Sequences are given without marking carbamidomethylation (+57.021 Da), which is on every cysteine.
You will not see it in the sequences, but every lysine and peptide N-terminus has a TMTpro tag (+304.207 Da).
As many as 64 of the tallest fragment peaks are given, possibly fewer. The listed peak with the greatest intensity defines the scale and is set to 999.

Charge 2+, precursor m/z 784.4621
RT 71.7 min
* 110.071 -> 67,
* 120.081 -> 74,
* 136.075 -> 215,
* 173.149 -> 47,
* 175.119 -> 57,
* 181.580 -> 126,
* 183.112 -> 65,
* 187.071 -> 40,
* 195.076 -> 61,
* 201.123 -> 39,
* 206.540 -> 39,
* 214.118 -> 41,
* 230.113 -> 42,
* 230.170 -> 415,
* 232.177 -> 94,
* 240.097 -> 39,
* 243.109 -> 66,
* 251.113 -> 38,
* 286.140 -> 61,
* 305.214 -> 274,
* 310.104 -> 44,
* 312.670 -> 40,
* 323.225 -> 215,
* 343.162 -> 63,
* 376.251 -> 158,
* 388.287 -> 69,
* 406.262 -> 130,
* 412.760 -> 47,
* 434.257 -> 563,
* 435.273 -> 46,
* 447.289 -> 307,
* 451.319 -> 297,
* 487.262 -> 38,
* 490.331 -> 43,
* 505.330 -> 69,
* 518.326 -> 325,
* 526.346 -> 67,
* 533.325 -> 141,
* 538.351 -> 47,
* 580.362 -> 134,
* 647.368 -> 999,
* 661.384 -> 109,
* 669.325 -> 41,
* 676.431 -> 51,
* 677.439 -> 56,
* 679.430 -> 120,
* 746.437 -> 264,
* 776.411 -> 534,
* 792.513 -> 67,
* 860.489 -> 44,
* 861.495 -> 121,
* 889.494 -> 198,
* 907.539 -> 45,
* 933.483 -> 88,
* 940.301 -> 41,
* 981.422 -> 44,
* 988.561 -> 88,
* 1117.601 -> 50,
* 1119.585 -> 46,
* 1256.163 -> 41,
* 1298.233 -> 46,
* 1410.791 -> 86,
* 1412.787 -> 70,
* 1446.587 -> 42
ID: EVQDIVEK [0.99]
Mods: only the fixed ones
Theoretical neutral mass: 1566.9114 Da
Bond coverage: 7 of 7
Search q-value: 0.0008
From protein: Rab5 GDP/GTP exchange factor (Rabgef1, Q9JM13)
Position in protein: 448-455
Precursor neutral mass: 1566.910 Da
Order not fixed by the main ion series: none
Assigned peaks: {"434.257": "b1", "776.411": "b4", "451.319": "y1", "305.214": "tag ion", "889.494": "b5", "533.325": "b2", "580.362": "y2", "406.262": "a1", "861.495": "a5", "679.430": "y3", "661.384": "b3", "988.561": "b6", "505.330": "a2", "792.513": "y4", "343.162": "internal-VQD", "1117.601": "b7", "907.539": "y5"}

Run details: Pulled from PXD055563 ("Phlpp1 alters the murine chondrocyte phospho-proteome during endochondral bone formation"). The biological material was derived from Mus musculus. Protease: trypsin. The measurements were made on Orbitrap Fusion Lumos.